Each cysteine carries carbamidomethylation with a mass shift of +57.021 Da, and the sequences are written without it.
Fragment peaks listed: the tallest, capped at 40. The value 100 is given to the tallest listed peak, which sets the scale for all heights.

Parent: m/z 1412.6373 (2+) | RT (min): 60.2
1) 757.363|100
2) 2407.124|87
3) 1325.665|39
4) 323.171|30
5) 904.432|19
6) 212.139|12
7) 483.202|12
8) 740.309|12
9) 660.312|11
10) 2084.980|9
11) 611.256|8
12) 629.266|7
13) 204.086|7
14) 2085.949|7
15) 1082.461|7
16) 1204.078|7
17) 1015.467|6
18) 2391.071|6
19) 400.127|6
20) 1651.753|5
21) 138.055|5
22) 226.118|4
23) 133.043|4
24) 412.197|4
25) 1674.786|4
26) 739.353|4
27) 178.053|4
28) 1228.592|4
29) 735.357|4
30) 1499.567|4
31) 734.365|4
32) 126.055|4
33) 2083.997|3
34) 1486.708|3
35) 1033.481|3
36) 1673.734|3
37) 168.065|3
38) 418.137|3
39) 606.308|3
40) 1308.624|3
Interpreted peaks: 133.043 is immonium C(cam) | 226.118 is int. PQ | 323.171 is int. PPQ | 400.127 is b_3-18 | 412.197 is int. QPW | 418.137 is b_3 | 483.202 is int. QCPP | 611.256 is int. PPCQQ | 660.312 is y_5 | 734.365 is int. PPQPWQ | 740.309 is b_6 | 757.363 is y_6 | 904.432 is y_7 | 1015.467 is y_8-17 | 1204.078 is y_20(2+) | 1308.624 is y_11-17 | 1325.665 is y_11 | 2084.980 is y_17 | 2407.124 is y_20
Top hit: EQCPPQPWQSTCPPVQFPPCQQK
ID confidence: 90%
Monoisotopic mass: 2823.2567 Da
Error: +1.2 ppm
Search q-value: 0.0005
Protein's organism: Mus musculus
Observed mass: 2823.260 Da

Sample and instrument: The sample was prepared from Mus musculus. Prep note: protease digestion skipped. Instrument used: Q Exactive.